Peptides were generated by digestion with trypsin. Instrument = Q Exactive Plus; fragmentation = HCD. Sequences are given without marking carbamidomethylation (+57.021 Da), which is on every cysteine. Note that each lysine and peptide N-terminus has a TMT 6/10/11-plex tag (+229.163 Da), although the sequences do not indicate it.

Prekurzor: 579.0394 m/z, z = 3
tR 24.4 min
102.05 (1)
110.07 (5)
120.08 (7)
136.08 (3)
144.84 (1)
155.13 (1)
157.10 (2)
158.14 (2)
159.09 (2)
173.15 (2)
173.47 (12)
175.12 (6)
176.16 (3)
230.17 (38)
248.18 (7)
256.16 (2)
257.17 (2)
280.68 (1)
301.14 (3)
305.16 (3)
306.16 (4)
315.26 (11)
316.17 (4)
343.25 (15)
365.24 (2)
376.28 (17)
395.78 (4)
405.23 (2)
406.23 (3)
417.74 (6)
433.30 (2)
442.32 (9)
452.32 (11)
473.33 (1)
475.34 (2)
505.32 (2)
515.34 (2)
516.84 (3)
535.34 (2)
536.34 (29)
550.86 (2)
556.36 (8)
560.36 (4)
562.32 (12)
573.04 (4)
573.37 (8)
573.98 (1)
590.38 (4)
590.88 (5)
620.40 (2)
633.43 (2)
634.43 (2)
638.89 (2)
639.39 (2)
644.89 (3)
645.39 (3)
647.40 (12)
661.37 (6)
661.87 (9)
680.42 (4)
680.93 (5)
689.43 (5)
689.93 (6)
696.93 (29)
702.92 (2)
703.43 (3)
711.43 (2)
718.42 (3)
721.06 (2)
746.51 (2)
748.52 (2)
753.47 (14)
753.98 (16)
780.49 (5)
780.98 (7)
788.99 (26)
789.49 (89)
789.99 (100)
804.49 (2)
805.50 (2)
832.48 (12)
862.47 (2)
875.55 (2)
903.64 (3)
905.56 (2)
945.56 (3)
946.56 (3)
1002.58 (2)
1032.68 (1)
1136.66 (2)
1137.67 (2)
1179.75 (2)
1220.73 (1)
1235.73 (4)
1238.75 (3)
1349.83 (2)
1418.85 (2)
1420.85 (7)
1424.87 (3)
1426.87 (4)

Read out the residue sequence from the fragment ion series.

Precursor neutral mass is 1734.096 Da (m/z 579.0394, charge state 3+).

Reading from the C-terminal end, the y series starts at water plus a proton (19.018):
y1 376.28: +357.26 = K(+229.16)
y 903.64: +527.36 = unidentified residues
y 1032.68: +129.04 = E
y 1179.75: +147.07 = F
Between the last y ion and the whole peptide (MH+): 555.35 = unidentified residues

b series read N-terminus first; origin at a proton (1.007):
b1 343.25: +342.24 = L/I with the terminal +229.16
b2 442.32: +99.07 = V
b3 556.36: +114.04 = N
b4 703.43: +147.07 = F
b5 832.48: +129.05 = E
b6 945.56: +113.08 = L/I
b7 1002.58: +57.02 = G
Mass difference, last b ion to MH+ minus H2O: 714.51 = maybe K(+229.16) + K(+229.16)

The complement of y 376.28 lies 357.25 from b 1002.58: K(+229.16)

The assignment is IVNFELGKK, and calculation gives its mass as 1734.101 Da. The masses do not tell L from I, so that choice is not read from the ladders.

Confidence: 0.99
Peak annotations: 230.17 is tag ion | 696.93 is y(8)^2 | 376.28 is y(1) | 343.25 is b(1) | 647.40 is y(7)^2 | 832.48 is b(5) | 452.32 is y(4)^2 | 315.26 is a(1) | 442.32 is b(2) | 556.36 is b(3) | 573.37 is p-NH3^3 | 120.08 is F immonium | 680.93 is b(8)^2 M+1 | 590.88 is y(6)^2 M+1 | 395.78 is y(3)^2 | 680.42 is b(8)^2 | 590.38 is y(6)^2 | 573.04 is p-H2O^3 | 903.64 is y(4) | 703.43 is b(4) | 516.84 is y(5)^2 | 945.56 is b(6) | 946.56 is b(6) M+1 | 804.49 is a(5) | 639.39 is y(7)-NH3^2 M+1 | 1179.75 is y(6) | 638.89 is y(7)-NH3^2 | 1002.58 is b(7) | 1032.68 is y(5) | 102.05 is E immonium